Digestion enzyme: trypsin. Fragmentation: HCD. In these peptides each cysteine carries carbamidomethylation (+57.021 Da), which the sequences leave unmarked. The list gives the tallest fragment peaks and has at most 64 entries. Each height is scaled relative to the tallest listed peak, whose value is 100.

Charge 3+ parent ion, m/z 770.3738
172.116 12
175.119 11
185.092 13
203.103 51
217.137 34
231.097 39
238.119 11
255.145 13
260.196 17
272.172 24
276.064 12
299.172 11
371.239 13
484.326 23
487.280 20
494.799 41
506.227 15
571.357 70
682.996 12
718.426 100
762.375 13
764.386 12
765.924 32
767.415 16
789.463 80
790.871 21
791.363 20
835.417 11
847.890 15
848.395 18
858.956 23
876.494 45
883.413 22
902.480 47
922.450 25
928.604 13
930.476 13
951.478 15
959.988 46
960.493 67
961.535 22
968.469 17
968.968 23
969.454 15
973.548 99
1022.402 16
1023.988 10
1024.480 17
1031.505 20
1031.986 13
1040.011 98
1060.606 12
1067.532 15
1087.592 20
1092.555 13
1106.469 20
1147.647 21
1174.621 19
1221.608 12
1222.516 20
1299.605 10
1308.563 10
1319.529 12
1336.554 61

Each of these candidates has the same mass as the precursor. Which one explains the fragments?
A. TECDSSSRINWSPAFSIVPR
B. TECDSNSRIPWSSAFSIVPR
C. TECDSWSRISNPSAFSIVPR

It's C: TECDSWSRISNPSAFSIVPR.

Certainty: 99%
Fragment annotation: 175.12 -> y1+ | 185.09 -> int. PS | 203.10 -> a2+ | 231.10 -> b2+ | 255.15 -> y2-NH3+ | 272.17 -> y2+ | 276.06 -> int. CD | 371.24 -> y3+ | 484.33 -> y4+ | 487.28 -> y9++ | 571.36 -> y5+ | 718.43 -> y6+ | 765.92 -> y14++ | 789.46 -> y7+ | 858.96 -> y15++ | 876.49 -> y8+ | 902.48 -> y16++ | 951.48 -> y17-NH3++ | 959.99 -> y17++ | 960.49 -> y17++ M+1 | 973.55 -> y9+ | 1022.40 -> b8+ | 1040.01 -> y18++ | 1087.59 -> y10+ | 1174.62 -> y11+ | 1222.52 -> b10+ | 1308.56 -> a11+ | 1319.53 -> b11-NH3+ | 1336.55 -> b11+